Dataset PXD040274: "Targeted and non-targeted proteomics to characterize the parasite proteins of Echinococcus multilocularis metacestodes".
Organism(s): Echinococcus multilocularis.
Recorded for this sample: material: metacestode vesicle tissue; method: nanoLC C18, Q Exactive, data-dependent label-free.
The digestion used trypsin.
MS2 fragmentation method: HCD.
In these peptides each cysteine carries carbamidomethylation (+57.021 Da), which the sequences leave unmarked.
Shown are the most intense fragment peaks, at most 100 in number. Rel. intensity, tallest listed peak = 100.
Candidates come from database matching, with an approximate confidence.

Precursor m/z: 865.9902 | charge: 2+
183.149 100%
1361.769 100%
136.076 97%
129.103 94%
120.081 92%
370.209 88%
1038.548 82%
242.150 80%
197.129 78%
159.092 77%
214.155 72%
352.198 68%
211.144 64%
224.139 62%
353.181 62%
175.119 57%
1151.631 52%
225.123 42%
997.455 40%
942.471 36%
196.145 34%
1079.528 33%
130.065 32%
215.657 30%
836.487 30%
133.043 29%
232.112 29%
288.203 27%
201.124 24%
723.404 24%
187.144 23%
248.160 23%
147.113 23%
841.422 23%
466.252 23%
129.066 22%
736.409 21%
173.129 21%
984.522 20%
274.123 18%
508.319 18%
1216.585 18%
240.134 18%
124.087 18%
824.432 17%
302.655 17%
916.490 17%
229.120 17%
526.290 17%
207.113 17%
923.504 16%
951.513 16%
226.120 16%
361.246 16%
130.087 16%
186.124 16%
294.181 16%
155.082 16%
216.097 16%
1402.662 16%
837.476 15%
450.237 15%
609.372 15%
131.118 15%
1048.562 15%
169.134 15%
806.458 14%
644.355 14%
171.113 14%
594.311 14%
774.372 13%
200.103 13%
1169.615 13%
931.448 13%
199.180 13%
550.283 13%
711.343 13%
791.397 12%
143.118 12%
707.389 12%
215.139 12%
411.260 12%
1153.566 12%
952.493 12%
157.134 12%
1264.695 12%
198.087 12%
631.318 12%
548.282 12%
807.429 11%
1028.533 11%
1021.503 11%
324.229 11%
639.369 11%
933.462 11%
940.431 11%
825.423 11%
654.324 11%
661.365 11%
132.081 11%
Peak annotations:
  147.11 y1
  248.16 y2
  361.25 y3
  508.32 y4
  723.40 y6
  836.49 y7
  951.51 y8
  1038.55 y9
  1151.63 y10
  1361.77 y12
  242.15 b2
  370.21 b3
  129.10 y1-H2O
  130.09 y1-NH3
  736.41 y13-H2O++
  224.14 b2-H2O
  225.12 b2-NH3
  352.20 b3-H2O
  353.18 b3-NH3
  450.24 b4-NH3
  214.16 a2
  324.23 internal-PII
  411.26 internal-PIIS
  526.29 internal-PIISD
  639.37 internal-PIISDL
  120.08 F immonium
Sequence: QLQPIISDLNTFLTK
Reliability: 0.99
Next best: none close
Mods: none; Chemical formula: C79H131N19O24; Bond coverage: 11 of 14; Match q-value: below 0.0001; From protein: PRKCA-binding protein (A0A068Y3A5); Position in protein: 225-239; Precursor neutral mass: 1729.966 Da; Residues the ladder does not order: Q1-L2, P4-I5, N10-T11